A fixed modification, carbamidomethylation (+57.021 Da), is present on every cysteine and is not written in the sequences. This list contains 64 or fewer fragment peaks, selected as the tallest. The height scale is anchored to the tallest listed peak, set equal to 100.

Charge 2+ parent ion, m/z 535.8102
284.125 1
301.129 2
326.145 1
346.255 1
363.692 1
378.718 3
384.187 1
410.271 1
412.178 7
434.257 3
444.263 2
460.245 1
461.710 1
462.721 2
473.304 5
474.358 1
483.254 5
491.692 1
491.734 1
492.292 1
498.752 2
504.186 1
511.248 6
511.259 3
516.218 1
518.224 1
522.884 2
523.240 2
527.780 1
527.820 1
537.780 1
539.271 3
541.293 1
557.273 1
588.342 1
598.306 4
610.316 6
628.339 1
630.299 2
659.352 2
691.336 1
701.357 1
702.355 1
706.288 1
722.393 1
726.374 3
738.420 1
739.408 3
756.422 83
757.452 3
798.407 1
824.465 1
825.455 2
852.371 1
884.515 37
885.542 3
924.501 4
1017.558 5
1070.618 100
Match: SVKPADQVVK (prob. 0.99)
Share of listed intensity explained: 79% | Protein match: Signal recognition particle protein (srp, A0A0H3CCF4) | Species: Caulobacter vibrioides | Residues the ladder does not order: P4-A5
Peak identities: 1070.618 = precursor | 756.422 = y(7) | 884.515 = y(8) | 412.178 = int. PADQ | 610.316 = int. PADQVV | 511.248 = int. PADQV | 473.304 = y(4) | 924.501 = b(9) | 378.718 = y(7)++ | 726.374 = b(7) | 739.408 = y(7)-NH3 | 434.257 = y(8)-NH3++ | 825.455 = b(8) | 588.342 = y(5) | 738.420 = y(7)-H2O | 363.692 = b(7)++ | 284.125 = int. PAD | 492.292 = y(9)++

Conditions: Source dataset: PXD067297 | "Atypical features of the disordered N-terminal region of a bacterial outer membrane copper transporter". The origin of the sample is Caulobacter vibrioides NA1000. Experimental condition: strain: NA1000; medium: PYE. Digested with trypsin. Data acquired on timsTOF Pro.